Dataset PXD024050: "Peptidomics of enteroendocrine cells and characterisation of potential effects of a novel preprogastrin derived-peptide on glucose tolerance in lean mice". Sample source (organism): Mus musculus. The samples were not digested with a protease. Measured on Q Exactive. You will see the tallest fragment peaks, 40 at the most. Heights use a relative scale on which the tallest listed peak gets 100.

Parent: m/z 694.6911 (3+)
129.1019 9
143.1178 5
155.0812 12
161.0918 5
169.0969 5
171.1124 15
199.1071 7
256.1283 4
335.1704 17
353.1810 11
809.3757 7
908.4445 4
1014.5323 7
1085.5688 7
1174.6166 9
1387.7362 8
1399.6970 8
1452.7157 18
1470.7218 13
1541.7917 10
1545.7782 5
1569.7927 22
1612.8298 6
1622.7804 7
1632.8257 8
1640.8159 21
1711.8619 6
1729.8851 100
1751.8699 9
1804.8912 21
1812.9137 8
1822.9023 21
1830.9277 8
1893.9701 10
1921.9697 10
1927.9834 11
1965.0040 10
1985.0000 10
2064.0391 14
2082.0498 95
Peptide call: PGPTPSGTNVGSSGRSPSKAVAA (99%)
Modified residues: none; Molecular formula: C86H144N28O32; Precursor mass error: +0.6 ppm; Matched intensity: 73%; Bond coverage: 11 of 22; Taxon: Mus musculus; Order not fixed by the main ion series: S6-T8, G11-K19
Fragment ions: 161.0918 (y2) | 1174.6166 (y13) | 1387.7362 (y15) | 1632.8257 (y18) | 1729.8851 (y19) | 1830.9277 (y20) | 1927.9834 (y21) | 1985.0000 (y22) | 155.0812 (b2) | 353.1810 (b4) | 809.3757 (b9) | 908.4445 (b10) | 1751.8699 (b19) | 1822.9023 (b20) | 1921.9697 (b21) | 1711.8619 (y19-18) | 1812.9137 (y20-18) | 335.1704 (b4-18) | 1804.8912 (b20-18) | 1893.9701 (a21) | 2082.0498 (p) | 143.1178 (int(AV-28)) | 171.1124 (int(AV)) | 199.1071 (int(PT)) | 256.1283 (int(GPT))